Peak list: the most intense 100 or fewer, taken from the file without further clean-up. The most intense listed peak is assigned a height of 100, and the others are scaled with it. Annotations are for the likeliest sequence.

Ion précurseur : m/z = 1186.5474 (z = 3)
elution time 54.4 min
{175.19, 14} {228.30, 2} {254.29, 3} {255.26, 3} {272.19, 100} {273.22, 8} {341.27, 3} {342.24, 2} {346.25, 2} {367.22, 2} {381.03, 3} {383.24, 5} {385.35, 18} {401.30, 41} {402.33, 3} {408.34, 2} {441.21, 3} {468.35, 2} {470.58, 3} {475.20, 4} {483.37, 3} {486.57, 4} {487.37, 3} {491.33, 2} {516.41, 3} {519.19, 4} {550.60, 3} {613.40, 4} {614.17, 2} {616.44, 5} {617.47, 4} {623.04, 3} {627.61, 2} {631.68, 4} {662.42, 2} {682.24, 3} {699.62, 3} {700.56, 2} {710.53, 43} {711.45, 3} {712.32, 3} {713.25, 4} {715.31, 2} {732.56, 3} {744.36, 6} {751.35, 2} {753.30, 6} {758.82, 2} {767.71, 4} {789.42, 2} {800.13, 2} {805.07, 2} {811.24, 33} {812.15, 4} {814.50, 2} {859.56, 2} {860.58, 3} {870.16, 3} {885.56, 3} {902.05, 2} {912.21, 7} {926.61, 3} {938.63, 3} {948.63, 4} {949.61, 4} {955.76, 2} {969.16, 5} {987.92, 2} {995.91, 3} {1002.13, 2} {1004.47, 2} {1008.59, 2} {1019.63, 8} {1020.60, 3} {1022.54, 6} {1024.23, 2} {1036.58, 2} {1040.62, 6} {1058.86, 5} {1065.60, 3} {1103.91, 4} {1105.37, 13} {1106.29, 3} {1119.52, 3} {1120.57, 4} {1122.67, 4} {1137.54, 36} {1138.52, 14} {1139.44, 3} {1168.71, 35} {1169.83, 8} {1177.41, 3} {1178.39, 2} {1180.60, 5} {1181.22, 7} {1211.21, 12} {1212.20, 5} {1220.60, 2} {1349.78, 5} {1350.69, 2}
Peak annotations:
* 272.19 = y2+
* 710.53 = y13++
* 401.30 = y3+
* 1137.54 = b10+
* 811.24 = b15++
* 385.35 = b3+
* 1138.52 = b10+ 13C
* 175.19 = y1+
* 1105.37 = y21++
* 1211.21 = y23++
* 1019.63 = y9-NH3+
* 1022.54 = b9+
* 383.24 = y3-H2O+
* 1120.57 = b10-NH3+
* 712.32 = y6+
* 402.33 = y3+ 13C
* 1119.52 = b10-H2O+
* 1020.60 = y9-NH3+ 13C
* 1036.58 = y9+
* 367.22 = b3-H2O+
Peptide: EVRPPAGWEDPNGTNNSDSN[Deamidated]GTPQAPRPVDEPR
Estimated probability: 75%
Lower-ranked matches: EVRPPAGWEDPN[Deamidated]GTNNSDSNGTPQAPRPVDEPR - 15%
Localization is not certain.
Observed mass: 3556.620 Da

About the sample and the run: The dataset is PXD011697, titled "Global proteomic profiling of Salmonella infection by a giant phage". The sample derives from Salmonella phage SPN3US. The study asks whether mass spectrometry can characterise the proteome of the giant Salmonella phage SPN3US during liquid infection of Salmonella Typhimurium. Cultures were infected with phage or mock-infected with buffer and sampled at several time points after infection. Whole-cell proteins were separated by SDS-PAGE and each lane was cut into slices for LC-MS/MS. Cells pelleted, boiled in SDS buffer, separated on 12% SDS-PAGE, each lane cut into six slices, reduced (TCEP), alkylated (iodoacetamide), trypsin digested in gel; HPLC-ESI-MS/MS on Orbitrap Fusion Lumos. Sample conditions: material: cells; medium: M9CA medium with glucose. Peptides were generated by digestion with trypsin. Instrument of acquisition: Orbitrap Fusion Lumos. The fragment scans are low resolution (about ±0.5 m/z).